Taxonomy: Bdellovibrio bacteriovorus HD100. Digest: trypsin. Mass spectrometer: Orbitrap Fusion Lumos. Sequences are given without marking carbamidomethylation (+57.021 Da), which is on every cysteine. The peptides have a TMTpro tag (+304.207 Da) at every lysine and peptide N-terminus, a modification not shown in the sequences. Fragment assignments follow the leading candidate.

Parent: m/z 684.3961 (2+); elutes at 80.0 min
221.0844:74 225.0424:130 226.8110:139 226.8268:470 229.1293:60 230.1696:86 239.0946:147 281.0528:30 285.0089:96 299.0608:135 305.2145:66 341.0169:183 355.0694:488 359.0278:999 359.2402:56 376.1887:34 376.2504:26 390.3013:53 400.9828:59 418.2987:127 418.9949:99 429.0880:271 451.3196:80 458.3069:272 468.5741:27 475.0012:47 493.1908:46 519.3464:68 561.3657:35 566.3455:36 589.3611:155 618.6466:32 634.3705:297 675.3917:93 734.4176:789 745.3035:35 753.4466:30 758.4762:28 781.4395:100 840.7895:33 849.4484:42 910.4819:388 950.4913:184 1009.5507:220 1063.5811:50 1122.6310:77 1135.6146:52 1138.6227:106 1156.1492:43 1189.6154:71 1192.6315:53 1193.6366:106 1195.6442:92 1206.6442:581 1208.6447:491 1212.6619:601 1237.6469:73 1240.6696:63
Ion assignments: 359.2402 [y3 +LAR], 458.3069 [y4 +V], 734.4176 [y6 +FE], 849.4484 [y7 +D], 950.4913 [y8 +T], 418.2987 [b1 +L], 519.3464 [b2 +T], 634.3705 [b3 +D], 781.4395 [b4 +F], 910.4819 [b5 +E], 1009.5507 [b6 +V], 1122.6310 [b7 +L], 229.1293 [y2-NH3], 390.3013 [a1], 753.4466 [a4], 675.3917 [prec-H2O++], 376.1887 [FEV internal], 493.1908 [TDFE internal], 305.2145 [cleaved tag]
Top hit: LTDFEVLAR
Conf.: 99%
Modifications: only the fixed ones
Precursor error: -0.3 ppm
Bond coverage: 7 of 8
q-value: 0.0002
Protein match: Uncharacterized protein (Bd2766, Q6MJK9)